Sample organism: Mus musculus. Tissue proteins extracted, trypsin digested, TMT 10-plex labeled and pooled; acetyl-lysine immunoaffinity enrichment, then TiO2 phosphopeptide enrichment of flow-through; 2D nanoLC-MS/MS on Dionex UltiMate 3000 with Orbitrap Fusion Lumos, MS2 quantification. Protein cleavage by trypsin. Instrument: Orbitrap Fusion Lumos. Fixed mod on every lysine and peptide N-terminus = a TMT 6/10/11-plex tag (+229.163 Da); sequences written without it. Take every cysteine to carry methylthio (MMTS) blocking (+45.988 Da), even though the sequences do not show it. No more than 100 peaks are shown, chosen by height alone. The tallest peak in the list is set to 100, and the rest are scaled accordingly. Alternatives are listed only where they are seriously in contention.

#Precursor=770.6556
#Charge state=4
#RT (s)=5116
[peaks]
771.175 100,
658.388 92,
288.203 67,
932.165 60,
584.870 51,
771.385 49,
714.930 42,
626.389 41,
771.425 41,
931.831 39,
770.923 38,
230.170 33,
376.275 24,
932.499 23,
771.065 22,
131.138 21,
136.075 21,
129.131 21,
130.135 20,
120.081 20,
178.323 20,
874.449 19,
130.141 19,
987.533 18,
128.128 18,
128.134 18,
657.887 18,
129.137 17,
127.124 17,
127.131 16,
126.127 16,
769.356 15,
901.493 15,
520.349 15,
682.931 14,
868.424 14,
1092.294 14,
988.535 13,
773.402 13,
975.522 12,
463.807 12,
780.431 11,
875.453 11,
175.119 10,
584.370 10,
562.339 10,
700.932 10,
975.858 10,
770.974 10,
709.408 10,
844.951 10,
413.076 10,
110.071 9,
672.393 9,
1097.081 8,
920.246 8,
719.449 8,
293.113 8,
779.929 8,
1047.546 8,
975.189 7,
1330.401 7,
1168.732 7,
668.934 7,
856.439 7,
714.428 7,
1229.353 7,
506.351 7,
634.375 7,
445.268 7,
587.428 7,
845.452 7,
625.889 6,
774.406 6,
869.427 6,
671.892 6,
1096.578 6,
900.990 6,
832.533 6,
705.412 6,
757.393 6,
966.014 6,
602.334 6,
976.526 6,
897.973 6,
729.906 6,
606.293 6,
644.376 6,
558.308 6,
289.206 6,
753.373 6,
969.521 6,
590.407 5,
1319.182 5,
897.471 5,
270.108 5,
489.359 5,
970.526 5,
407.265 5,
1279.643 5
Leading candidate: ELWDTLYQ[+0.9840]LETDKFEFGEK
Confidence: very likely, 90%
Competing matches: ELWDTLYQLETDKFEFGEK selected as M+1 [long shot, 5%]
Either deamidation, or the instrument picked a heavier isotope.
PTMs: deamidation on Q8
Elemental formula: C135[13C]12H218N25[15N]3O43
Calculated monoisotopic mass: 3078.6046 Da
Precursor error: -3.7 ppm
Matched intensity: 29%
Bond coverage: 9 of 18
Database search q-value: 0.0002
From protein: Troponin T, fast skeletal muscle (Tnnt3, Q9QZ47)
Neutral mass: 3078.593 Da
Peaks accounted for, taking the likeliest candidate:
120.081  imm(F)
126.127  tag reporter
127.124  tag reporter
127.131  tag reporter
128.128  tag reporter
128.134  tag reporter
129.131  tag reporter
129.137  tag reporter
130.135  tag reporter
130.141  tag reporter
131.138  tag reporter
136.075  imm(Y)
230.170  whole tag
376.275  y1
562.339  y3
634.375  int(KFE)
671.892  y7 2+
672.393  y7 2+ M+1
709.408  y4
773.402  b4
774.406  b4 M+1
779.929  y9 2+
780.431  y9 2+ M+1
856.439  b5-H2O
874.449  b5
875.453  b5 M+1
900.990  y11 2+
969.521  b6-H2O
970.526  b6-H2O M+1
987.533  b6
988.535  b6 M+1
1279.643  b8